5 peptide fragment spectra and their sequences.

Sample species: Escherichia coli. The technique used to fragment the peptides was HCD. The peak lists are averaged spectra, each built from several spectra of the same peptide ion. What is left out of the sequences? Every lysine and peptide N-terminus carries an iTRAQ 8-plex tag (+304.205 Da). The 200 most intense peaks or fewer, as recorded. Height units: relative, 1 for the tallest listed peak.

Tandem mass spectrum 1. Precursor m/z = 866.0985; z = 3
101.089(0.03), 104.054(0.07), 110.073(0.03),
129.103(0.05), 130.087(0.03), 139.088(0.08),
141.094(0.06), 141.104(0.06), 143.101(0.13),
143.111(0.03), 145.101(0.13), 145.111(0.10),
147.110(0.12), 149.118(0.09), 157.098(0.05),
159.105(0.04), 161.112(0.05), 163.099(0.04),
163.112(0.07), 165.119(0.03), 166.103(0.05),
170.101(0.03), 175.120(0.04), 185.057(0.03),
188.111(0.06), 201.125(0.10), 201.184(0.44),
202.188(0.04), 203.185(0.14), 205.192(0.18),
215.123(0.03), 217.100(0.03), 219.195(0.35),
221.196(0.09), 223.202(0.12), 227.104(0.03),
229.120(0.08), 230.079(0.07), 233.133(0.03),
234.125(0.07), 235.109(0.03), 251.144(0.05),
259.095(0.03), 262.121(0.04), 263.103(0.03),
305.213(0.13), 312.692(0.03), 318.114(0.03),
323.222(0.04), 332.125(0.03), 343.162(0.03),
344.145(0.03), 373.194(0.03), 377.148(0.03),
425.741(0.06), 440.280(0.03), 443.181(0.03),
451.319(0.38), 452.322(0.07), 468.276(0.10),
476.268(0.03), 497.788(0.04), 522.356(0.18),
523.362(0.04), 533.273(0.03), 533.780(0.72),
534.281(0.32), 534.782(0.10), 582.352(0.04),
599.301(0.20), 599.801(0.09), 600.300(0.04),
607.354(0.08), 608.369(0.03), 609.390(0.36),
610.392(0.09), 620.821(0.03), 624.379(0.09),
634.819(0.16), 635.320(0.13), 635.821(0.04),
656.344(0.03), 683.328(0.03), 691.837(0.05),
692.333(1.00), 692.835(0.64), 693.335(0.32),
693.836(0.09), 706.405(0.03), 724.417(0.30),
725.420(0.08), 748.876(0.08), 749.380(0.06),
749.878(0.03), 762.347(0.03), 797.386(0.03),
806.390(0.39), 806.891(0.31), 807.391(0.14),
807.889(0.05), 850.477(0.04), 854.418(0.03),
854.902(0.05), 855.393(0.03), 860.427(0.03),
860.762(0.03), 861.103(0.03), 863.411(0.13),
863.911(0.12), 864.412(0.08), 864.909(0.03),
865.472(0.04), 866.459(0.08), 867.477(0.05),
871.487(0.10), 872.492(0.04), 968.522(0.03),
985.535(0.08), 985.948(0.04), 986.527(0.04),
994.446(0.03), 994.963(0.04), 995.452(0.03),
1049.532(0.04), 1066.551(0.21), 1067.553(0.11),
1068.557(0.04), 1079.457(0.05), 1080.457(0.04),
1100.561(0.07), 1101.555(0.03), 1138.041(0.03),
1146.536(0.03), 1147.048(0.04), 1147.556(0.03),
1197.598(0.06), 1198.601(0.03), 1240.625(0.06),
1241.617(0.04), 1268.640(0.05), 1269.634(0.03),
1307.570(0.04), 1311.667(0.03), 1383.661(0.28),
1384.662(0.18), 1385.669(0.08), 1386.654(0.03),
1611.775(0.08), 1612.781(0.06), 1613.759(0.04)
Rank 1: YRPETDMADLDNFDSAK (prob. 99%)
Molecular formula: C98[13C]14H174N28[15N]2O38S
Bond coverage: 15 of 16
Fragment assignments: 104.054 Imm-M, 201.125 int DL-CO, 227.104 int PE, 229.120 int DL, 230.079 int DN, 234.125 int NF-CO, 235.109 int FD-CO, 262.121 int NF, 263.103 int FD, 305.213 tag ion, 312.692 b2++, 318.114 int DMA, 343.162 int LDN, 344.145 int DLD, 377.148 int DNF, 425.741 b4++, 440.280 a1, 443.181 int PETD, 451.319 y1, 452.322 y1 iso1, 468.276 b1, 476.268 b5++, 522.356 y2, 523.362 y2 iso1, 533.780 b6++, 534.281 b6++ iso1, 534.782 b6++ iso2, 599.301 b7++, 599.801 b7++ iso1, 600.300 b7++ iso2, 607.354 b2-NH3, 609.390 y3, 610.392 y3 iso1, 624.379 b2, 634.819 b8++, 635.320 b8++ iso1, 635.821 b8++ iso2, 683.328 b9-H2O++, 691.837 y10-NH3++, 692.333 b9++, 692.835 b9++ iso1, 693.335 b9++ iso2, 693.836 b9++ iso3, 706.405 y4-H2O, 724.417 y4, 725.420 y4 iso1, 748.876 b10++, 749.380 b10++ iso1, 749.878 b10++ iso2, 797.386 b11-H2O++, 806.390 b11++, 806.891 b11++ iso1, 807.391 b11++ iso2, 807.889 b11++ iso3, 850.477 b4, 854.902 b12-NH3++, 855.393 b12-NH3++ iso1, 860.427 prec-NH3+++, 860.762 prec-NH3+++ iso1, 861.103 prec-NH3+++ iso2, 863.411 b12++, 863.911 b12++ iso1, 864.412 b12++ iso2, 864.909 b12++ iso3, 871.487 y5, 872.492 y5 iso1, 985.535 y6, 985.948 b14-NH3++, 986.527 y6 iso1, 1049.532 b6-NH3, 1066.551 b6, 1067.553 b6 iso1, 1068.557 b6 iso2, 1100.561 y7, 1101.555 y7 iso1, 1197.598 b7, 1198.601 b7 iso1, 1240.625 a8, 1241.617 a8 iso1, 1268.640 b8, 1269.634 b8 iso1, 1383.661 b9, 1384.662 b9 iso1, 1385.669 b9 iso2, 1386.654 b9 iso3, 1611.775 b11, 1612.781 b11 iso1, 1613.759 b11 iso2

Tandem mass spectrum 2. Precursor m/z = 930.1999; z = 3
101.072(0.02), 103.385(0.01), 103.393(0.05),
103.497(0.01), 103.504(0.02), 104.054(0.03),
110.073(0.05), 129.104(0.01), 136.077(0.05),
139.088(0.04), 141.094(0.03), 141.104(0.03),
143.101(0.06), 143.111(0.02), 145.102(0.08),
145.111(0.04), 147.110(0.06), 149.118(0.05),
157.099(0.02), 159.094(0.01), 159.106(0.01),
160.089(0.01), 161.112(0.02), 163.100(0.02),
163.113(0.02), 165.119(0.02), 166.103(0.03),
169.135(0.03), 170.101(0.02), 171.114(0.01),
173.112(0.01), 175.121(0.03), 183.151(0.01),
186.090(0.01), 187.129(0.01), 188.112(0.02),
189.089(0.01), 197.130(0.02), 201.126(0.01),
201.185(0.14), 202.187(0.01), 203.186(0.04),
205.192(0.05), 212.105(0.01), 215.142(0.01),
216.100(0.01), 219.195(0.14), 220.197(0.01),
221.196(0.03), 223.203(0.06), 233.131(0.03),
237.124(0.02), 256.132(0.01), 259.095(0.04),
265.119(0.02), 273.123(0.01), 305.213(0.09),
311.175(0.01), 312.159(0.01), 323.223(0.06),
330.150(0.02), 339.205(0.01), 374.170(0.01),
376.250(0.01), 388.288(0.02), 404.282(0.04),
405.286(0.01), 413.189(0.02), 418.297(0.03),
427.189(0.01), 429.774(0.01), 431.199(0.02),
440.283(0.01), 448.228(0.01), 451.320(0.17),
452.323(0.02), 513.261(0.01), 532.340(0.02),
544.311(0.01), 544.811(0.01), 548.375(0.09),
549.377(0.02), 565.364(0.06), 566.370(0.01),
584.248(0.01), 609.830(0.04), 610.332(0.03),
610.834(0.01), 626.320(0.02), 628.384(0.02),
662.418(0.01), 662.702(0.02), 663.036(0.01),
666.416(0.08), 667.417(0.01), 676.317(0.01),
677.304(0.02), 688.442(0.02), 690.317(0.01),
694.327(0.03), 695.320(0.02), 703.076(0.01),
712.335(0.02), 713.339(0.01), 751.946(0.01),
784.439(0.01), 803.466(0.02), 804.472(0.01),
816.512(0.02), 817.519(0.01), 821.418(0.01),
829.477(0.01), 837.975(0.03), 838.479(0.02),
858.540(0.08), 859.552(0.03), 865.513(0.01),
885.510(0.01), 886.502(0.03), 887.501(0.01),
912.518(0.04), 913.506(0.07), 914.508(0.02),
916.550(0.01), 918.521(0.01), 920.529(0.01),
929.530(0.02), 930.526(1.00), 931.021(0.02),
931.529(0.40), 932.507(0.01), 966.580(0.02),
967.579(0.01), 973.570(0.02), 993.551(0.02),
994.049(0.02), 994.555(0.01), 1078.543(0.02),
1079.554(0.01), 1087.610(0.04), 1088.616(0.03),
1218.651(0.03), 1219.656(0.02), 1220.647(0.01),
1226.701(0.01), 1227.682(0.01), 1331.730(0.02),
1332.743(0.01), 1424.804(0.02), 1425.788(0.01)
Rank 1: VQGVDLGNMIITSGQIPVNPK (prob. 99%)
Molecular formula: C109[13C]14H210N32[15N]2O36S
Bond coverage: 13 of 20
Fragment assignments: 101.072 Imm-Q, 104.054 Imm-M, 273.123 int SGQ, 305.213 tag ion, 311.175 int PVN, 339.205 int QIP, 374.170 int TSGQ, 404.282 b1, 405.286 b1 iso1, 429.774 y5++, 451.320 y1, 452.323 y1 iso1, 532.340 b2, 548.375 y2, 549.377 y2 iso1, 662.418 y3, 688.442 b4, 803.466 b5, 804.472 b5 iso1, 858.540 y5, 859.552 y5 iso1, 916.550 b6, 973.570 b7, 1087.610 b8, 1088.616 b8 iso1, 1218.651 b9, 1219.656 b9 iso1, 1220.647 b9 iso2, 1226.701 y9-NH3, 1331.730 b10, 1332.743 b10 iso1

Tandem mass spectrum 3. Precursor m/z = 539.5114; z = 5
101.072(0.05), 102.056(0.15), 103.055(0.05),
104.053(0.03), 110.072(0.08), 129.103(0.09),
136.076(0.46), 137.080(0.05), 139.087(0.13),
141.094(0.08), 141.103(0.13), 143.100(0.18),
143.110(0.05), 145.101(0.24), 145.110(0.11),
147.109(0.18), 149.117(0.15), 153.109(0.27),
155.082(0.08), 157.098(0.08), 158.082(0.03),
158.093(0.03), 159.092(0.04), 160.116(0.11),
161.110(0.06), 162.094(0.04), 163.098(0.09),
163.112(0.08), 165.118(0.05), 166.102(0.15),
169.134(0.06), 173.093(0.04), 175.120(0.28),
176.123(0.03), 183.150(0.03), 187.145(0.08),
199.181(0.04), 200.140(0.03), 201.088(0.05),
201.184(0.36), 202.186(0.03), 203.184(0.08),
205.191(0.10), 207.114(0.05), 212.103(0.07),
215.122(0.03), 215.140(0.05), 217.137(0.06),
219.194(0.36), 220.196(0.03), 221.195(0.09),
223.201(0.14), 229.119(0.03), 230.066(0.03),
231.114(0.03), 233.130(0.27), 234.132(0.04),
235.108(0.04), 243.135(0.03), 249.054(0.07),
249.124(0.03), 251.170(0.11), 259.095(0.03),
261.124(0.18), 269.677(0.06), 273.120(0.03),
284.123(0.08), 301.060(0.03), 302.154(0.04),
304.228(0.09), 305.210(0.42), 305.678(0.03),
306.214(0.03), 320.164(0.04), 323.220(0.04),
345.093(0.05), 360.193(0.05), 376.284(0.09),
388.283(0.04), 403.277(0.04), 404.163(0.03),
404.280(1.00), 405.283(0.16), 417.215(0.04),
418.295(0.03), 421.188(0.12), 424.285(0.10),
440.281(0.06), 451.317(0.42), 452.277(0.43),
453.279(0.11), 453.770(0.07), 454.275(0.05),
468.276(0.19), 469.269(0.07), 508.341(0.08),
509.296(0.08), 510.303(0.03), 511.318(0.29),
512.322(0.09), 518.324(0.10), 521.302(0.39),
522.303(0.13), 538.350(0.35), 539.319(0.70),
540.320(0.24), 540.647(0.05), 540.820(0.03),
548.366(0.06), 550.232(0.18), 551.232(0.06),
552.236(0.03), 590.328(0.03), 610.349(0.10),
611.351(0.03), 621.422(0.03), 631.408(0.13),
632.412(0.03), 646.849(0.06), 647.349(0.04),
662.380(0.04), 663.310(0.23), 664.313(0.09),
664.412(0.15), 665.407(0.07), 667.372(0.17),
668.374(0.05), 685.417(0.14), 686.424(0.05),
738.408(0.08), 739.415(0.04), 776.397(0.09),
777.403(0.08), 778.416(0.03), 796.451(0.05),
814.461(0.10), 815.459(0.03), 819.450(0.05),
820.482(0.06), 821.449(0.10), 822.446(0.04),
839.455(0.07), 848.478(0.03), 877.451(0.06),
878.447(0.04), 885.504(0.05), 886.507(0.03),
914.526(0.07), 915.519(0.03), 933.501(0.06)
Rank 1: VPYVGVDKDNLAEFSK (prob. 99%)
Molecular formula: C102[13C]21H197N28[15N]3O35
Bond coverage: 8 of 15
Fragment assignments: 102.056 Imm-E, 136.076 Imm-Y, 137.080 Imm-Y iso1, 269.677 y2++, 305.210 tag ion, 306.214 tag ion iso1, 320.164 int YVG, 360.193 int PYV, 376.284 a1, 404.280 b1, 405.283 b1 iso1, 417.215 int PYVG, 451.317 y1, 662.380 int KDN, 685.417 y3, 686.424 y3 iso1, 777.403 int DKDN, 778.416 int DKDN iso1, 796.451 y4-H2O, 814.461 y4, 815.459 y4 iso1, 820.482 b5, 848.478 b10++, 885.504 y5, 886.507 y5 iso1

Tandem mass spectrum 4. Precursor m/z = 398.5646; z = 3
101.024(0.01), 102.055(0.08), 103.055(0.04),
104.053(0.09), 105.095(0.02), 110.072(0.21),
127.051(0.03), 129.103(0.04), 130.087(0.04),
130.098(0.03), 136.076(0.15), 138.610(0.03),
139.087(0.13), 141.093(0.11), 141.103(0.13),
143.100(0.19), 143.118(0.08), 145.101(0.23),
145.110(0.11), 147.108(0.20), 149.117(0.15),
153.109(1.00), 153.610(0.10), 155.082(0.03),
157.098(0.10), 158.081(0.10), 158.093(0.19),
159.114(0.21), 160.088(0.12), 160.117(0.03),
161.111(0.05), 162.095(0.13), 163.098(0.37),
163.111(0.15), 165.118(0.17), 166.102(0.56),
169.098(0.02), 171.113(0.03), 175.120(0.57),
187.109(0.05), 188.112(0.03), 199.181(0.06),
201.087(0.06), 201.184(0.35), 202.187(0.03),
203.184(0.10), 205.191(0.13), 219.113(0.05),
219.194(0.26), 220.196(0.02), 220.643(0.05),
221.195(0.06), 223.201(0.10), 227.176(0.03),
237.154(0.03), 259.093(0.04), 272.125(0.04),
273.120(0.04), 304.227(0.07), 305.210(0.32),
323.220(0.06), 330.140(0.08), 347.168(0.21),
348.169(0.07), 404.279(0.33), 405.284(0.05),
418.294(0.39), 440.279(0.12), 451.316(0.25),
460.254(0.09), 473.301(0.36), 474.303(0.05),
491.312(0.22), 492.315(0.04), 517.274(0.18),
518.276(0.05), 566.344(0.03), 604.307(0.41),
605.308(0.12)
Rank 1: VSVSGLGDR (prob. 99%)
Molecular formula: C43[13C]7H88N15[15N]O17
Bond coverage: 7 of 8
Fragment assignments: 158.093 y1-NH3, 175.120 y1, 273.120 y2-NH3, 305.210 tag ion, 330.140 y3-NH3, 347.168 y3, 348.169 y3 iso1, 404.279 b1, 405.284 b1 iso1, 460.254 y4, 473.301 b2-H2O, 474.303 b2-H2O iso1, 491.312 b2, 492.315 b2 iso1, 517.274 y5, 518.276 y5 iso1, 604.307 y6, 605.308 y6 iso1

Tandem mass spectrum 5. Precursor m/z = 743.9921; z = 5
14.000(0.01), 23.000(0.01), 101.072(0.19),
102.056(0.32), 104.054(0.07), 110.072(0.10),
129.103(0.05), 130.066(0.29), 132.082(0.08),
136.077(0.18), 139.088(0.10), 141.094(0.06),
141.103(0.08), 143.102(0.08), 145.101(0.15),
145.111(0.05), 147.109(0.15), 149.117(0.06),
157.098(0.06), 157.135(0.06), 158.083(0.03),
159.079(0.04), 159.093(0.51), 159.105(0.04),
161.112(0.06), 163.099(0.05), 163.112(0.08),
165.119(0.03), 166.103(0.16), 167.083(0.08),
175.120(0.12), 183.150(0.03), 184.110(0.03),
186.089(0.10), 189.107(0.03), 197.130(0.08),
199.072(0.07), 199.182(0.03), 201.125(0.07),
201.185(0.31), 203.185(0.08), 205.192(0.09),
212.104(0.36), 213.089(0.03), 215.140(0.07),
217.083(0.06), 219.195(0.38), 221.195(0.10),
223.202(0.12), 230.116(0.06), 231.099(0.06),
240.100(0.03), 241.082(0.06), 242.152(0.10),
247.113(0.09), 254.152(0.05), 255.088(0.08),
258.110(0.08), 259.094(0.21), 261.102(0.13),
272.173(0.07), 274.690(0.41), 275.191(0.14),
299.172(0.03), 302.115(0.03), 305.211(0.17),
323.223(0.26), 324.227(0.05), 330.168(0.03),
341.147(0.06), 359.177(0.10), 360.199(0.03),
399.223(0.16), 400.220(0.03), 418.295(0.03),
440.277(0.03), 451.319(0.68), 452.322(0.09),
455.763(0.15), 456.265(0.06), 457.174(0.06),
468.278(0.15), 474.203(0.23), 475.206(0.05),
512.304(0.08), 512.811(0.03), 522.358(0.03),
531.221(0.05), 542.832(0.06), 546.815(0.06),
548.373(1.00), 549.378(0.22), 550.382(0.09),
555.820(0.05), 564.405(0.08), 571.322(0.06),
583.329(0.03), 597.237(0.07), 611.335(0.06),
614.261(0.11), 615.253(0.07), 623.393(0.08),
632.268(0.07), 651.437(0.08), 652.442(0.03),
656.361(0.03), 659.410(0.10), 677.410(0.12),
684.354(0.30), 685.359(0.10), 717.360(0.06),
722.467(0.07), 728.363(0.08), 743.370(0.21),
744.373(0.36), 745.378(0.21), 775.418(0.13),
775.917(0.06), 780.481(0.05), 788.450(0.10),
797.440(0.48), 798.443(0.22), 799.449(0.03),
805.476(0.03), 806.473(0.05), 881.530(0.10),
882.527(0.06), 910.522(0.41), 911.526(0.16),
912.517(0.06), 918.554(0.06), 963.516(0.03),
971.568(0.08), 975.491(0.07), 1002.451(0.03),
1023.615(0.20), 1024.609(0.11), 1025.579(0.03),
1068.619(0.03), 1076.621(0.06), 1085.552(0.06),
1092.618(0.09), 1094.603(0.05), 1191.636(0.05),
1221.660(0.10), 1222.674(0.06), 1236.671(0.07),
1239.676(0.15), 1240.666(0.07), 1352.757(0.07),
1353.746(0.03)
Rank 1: YSELLLSELGQGTADWVPNFDGTLQEPK (prob. 99%)
Molecular formula: C154[13C]14H259N39[15N]2O53
Bond coverage: 16 of 27
Fragment assignments: 101.072 Imm-Q, 102.056 Imm-E, 136.077 Imm-Y, 159.093 Imm-W, 212.104 int GTA-H2O, 230.116 int GTA, 274.690 y2++, 275.191 y2++ iso1, 299.172 int LGQ, 305.211 tag ion, 330.168 int SEL, 359.177 int PNF, 400.220 int GTLQ, 440.277 a1, 451.319 y1, 452.322 y1 iso1, 468.278 b1, 474.203 int TADW, 475.206 int TADW iso1, 531.221 int PNFDG, 548.373 y2, 549.378 y2 iso1, 550.382 y2 iso2, 632.268 int PNFDGT, 656.361 a3, 659.410 y3-H2O, 677.410 y3, 684.354 b3, 685.359 b3 iso1, 775.418 y11++, 775.917 y11++ iso1, 788.450 y4-NH3, 797.440 b4, 798.443 b4 iso1, 799.449 b4 iso2, 805.476 y4, 882.527 a5, 910.522 b5, 911.526 b5 iso1, 912.517 b5 iso2, 918.554 y5, 975.491 y14++, 1023.615 b6, 1024.609 b6 iso1, 1076.621 y7, 1092.618 b7-H2O, 1191.636 y8, 1221.660 b8-H2O, 1222.674 b8-H2O iso1, 1239.676 b8, 1240.666 b8 iso1, 1352.757 b9, 1353.746 b9 iso1